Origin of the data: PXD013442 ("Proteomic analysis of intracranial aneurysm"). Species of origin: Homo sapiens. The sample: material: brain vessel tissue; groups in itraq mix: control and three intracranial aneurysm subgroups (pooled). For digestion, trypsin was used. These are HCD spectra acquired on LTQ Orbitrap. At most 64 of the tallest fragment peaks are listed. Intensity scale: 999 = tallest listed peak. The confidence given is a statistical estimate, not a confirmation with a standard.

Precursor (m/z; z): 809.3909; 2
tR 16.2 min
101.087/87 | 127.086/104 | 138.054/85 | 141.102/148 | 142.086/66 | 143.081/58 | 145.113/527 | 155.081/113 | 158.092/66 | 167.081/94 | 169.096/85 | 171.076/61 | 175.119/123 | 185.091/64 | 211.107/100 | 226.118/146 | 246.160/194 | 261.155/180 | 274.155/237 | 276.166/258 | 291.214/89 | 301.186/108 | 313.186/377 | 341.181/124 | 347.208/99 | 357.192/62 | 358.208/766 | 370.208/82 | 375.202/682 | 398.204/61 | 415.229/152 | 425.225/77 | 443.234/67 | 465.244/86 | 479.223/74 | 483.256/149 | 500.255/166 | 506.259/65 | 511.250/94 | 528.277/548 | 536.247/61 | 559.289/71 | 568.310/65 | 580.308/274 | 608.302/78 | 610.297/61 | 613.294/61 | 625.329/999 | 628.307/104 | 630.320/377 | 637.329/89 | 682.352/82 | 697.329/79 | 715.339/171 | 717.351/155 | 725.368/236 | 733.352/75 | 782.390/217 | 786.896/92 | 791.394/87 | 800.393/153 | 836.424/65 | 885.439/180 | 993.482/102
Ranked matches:
  (itraq4)-ETPSSSPASPQETR (prob. 0.99)
PTMs: an iTRAQ 4-plex tag on the N-terminus
Calculated mass: 1616.7764 Da
Precursor mass error: -5.6 ppm
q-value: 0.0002
Protein: Sorbin and SH3 domain-containing protein 1 (SORBS1, Q9BX66)
Taxon: Homo sapiens
Neutral mass: 1616.767 Da
Residues the ladder does not order: P3-S4, P7-A8, P10-E12
Fragment assignments: 158.092 [y1-NH3] | 175.119 [y1] | 246.160 [a1] | 274.155 [b1] | 276.166 [y2] | 347.208 [a2] | 357.192 [b2-H2O] | 375.202 [b2] | 559.289 [b4] | 613.294 [y5-NH3] | 628.307 [b5-H2O] | 630.320 [y5] | 715.339 [b6-H2O] | 717.351 [y6] | 733.352 [b6] | 800.393 [prec-H2O++] | 885.439 [y8]